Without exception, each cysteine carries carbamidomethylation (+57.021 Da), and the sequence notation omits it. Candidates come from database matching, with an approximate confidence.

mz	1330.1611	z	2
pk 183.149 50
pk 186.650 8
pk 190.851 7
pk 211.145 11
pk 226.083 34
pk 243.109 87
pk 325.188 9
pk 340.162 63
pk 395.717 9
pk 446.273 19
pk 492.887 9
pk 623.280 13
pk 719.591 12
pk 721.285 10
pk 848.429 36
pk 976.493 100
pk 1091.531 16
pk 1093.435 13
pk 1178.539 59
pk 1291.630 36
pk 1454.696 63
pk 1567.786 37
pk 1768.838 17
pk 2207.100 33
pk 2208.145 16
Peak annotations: 446.27 y4; 848.43 y7 +LCE; 976.49 y9 +GA; 1091.53 y10 +D; 1178.54 y11 +S; 1291.63 y12 +L; 1454.70 y13 +Y; 1567.79 y14 +L; 1768.84 y16 +SN; 2207.10 y20; 243.11 b2 +NQ; 340.16 b3 +P; 226.08 b2-NH3; 183.15 int. PI-CO; 211.15 int. PI; 325.19 int. PLN
Best match: NQPIPLNNSNLYLSDGALCEAVTR
Confidence: high
Competing matches: n/a
Modifications: only the fixed ones; Error: +0.2 ppm; Bond coverage: 12 of 23; Observed mass: 2658.308 Da; Termini: one end was not made by the enzyme

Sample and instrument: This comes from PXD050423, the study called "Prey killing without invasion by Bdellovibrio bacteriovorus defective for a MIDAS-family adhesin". Experimental condition: organism: Escherichia coli prey with Bdellovibrio bacteriovorus predator; strain: B. bacteriovorus HD100 Δbd0875 on E. coli S17-1; material: empty bdelloplasts enriched by Percoll gradient; genotype: predator deletion of bd0875 (MIDAS adhesin). The digestion used trypsin. MS2 spectra: HCD, acquired on Q Exactive.